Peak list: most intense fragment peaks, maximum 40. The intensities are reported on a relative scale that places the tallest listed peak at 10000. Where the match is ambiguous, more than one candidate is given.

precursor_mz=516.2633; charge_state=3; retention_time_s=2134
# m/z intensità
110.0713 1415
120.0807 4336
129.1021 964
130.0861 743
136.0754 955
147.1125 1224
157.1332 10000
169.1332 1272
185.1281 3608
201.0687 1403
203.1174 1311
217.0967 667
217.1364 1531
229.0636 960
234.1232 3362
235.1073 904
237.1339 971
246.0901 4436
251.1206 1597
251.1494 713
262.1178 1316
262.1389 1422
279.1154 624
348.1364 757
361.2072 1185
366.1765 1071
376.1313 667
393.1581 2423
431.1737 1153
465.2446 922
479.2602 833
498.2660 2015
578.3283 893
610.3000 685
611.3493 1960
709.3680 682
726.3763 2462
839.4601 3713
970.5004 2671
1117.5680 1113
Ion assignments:
147.11: y1 +K
262.14: y2 +D
361.21: y3 +V
498.27: y4 +H
611.35: y5 +L
726.38: y6 +D
839.46: y7 +L
970.50: y8 +M
1117.57: y9 +F
185.13: b2 +AL
129.10: y1-H2O
130.09: y1-NH3
157.13: a2
234.12: internal-NF-CO
237.13: internal-HV
246.09: internal-MN
251.12: internal-FM-CO
251.15: internal-LH
262.12: internal-NF
279.12: internal-FM
366.18: internal-DLH
393.16: internal-MNF
465.24: internal-DLHV
479.26: internal-LDLH
110.07: imm. H
120.08: imm. F
Likeliest peptide: ALMNFMLDLHVDK
Confidence: confident, 99%
Modifications: none; Monoisotopic mass: 1545.7684 Da; Matched intensity: 80%; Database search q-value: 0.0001; Observed mass: 1545.768 Da; Order taken from the database: A1-L2, M3-N4

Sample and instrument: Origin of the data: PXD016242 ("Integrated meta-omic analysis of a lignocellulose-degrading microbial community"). Sample details: organism: SEM1b microbial consortium (Ruminiclostridium thermocellum, Coprothermobacter proteolyticus, Methanothermobacter thermautotrophicus and others); material: cells from culture; medium: spruce cellulose medium; time: 18 h. Digestion: trypsin. MS/MS on Q Exactive, fragmentation by HCD.